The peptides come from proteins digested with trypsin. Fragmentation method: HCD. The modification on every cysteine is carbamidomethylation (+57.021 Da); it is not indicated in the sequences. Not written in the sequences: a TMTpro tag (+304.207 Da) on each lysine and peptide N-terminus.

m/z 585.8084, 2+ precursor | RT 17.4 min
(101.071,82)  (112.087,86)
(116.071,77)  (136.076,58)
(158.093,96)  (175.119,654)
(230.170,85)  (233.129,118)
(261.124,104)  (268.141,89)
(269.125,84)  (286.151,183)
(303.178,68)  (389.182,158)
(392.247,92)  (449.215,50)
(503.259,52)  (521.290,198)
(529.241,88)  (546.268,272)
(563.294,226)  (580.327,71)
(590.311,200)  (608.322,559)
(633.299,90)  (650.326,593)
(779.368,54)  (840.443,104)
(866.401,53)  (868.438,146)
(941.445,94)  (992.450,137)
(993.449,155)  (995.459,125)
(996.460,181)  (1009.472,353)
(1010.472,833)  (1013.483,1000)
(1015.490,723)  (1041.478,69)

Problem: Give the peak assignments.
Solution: y1+ at 175.12, y2+ at 303.18, y4+ at 563.29, y5+ at 650.33, y6+ at 779.37, b1+ at 392.25, b2+ at 521.29, b3+ at 608.32, b5+ at 868.44, y1-NH3+ at 158.09, y2-NH3+ at 286.15, y3-NH3+ at 449.22, y4-NH3+ at 546.27, y5-NH3+ at 633.30, b3-H2O+ at 590.31, a3+ at 580.33, a5+ at 840.44, int(PY-CO) at 233.13, int(PY) at 261.12, int(PYQ) at 389.18, imm Q at 101.07, imm R-NH3 at 112.09, imm Y at 136.08

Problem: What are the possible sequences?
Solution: SESPYQR
Reliability: very high, 99%

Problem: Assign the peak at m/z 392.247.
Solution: The peak at m/z 392.247 comes from b1+, that is, the first residue (S), charge 1+.

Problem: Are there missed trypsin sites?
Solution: None present.